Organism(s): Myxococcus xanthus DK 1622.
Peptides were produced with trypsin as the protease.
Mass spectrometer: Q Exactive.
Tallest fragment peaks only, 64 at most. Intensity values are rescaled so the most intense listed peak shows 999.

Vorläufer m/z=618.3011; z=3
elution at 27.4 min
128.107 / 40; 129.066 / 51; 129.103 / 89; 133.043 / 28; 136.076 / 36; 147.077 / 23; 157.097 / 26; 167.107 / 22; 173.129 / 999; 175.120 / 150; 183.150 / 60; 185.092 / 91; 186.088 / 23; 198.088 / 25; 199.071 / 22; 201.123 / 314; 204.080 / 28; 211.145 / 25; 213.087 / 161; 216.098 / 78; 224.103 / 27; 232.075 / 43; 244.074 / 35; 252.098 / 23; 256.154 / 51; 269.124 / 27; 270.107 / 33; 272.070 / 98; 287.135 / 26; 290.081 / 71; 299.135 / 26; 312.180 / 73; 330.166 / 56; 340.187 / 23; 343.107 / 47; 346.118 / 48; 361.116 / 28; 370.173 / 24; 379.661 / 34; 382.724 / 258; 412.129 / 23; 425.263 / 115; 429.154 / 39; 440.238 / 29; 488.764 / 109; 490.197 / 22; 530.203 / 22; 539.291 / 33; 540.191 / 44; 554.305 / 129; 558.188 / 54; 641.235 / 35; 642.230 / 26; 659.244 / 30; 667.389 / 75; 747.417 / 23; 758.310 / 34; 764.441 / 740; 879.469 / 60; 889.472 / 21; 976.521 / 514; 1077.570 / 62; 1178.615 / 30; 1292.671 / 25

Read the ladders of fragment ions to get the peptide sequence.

Precursor record: m/z 618.3011 | charge 3+ | neutral mass 1851.881 Da.

The y-ion series, read from the C-terminus, with a start of 19.018 (water plus a proton):
y1 175.120: +156.102 = R
y2 312.180: +137.060 = H
y3 425.263: +113.083 = L/I
y4 554.305: +129.042 = E
y5 667.389: +113.084 = L/I
y6 764.441: +97.052 = P
y7 879.469: +115.028 = D
y8 976.521: +97.052 = P
y9 1077.570: +101.049 = T
y10 1178.615: +101.045 = T
y11 1292.671: +114.056 = N
Step from the last y ion to MH+: 560.22 = unidentified residues

The b series is read from the N-terminus and starts from a proton (1.007):
b2 201.123: +200.116 = a gap that may be L/I + S, or T + V (this step gives no order)
b3 330.166: +129.043 = E
b4 490.197: +160.031 = C(+57.02)

Joining the ladders at b 490.197 and y 1292.671: 71.03 = A

These singly charged ions give only part of the sequence: (200.116 Da)EC[Carbamidomethyl]ANTTPDPLELHR. Read L as L or I.

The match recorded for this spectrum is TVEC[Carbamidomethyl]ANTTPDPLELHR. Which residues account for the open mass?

200.116: TV, 200.116 by calculation
Its calculated mass is 1851.879 Da, and the precursor gives 1851.881.

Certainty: 0.99
Fragment matches: y1 = 175.120 | y2 = 312.180 | y3 = 425.263 | y4 = 554.305 | y5 = 667.389 | y6 = 764.441 | y6²⁺ = 382.724 | y7 = 879.469 | y7²⁺ = 440.238 | y8 = 976.521 | y8²⁺ = 488.764 | y9 = 1077.570 | y9²⁺ = 539.291 | y10 = 1178.615 | y11 = 1292.671 | b2 = 201.123 | b3 = 330.166 | b4 = 490.197 | y6-NH3 = 747.417 | b7-H2O = 758.310 | a2 = 173.129 | int. PL-CO = 183.150 | int. PD-CO = 185.092 | int. AN = 186.088 | int. NT-H2O = 198.088 | int. C[Carbamidomethyl]A-CO = 204.080 | int. PL = 211.145 | int. PD = 213.087 | int. NT = 216.098 | int. C[Carbamidomethyl]A = 232.075 | int. ANT-H2O = 269.124 | int. EC[Carbamidomethyl]-H2O = 272.070 | int. ANT = 287.135 | int. EC[Carbamidomethyl] = 290.081 | int. PLE = 340.187 | int. EC[Carbamidomethyl]A-H2O = 343.107 | int. C[Carbamidomethyl]AN = 346.118 | int. EC[Carbamidomethyl]A = 361.116 | Imm-C(cam) = 133.043